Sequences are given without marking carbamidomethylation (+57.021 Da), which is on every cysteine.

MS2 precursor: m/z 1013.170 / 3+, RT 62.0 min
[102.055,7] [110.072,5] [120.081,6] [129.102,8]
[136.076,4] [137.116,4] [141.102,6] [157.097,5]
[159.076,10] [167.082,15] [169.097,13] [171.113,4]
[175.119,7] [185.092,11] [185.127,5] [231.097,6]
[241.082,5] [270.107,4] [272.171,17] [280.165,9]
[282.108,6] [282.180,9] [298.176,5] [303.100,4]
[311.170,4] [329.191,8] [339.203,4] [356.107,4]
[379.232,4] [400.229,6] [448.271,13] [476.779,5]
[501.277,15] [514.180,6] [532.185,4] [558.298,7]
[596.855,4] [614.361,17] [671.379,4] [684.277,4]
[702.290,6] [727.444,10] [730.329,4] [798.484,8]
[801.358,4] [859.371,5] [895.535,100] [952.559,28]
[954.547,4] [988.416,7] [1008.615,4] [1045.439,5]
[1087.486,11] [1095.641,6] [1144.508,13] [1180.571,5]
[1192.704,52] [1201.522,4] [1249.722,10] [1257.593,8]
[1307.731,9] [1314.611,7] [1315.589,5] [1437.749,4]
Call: no confident match

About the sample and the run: Origin (species): Homo sapiens. The sample: strain: HEK293T; material: nuclear extract pull-down; extract: mononucleosome pull-down, in-gel digest; bait: H2AK119ub1 mononucleosome and unmodified H2A mononucleosome mixed. Proteolysis: trypsin. Note that the data were acquired on Q Exactive with HCD fragmentation.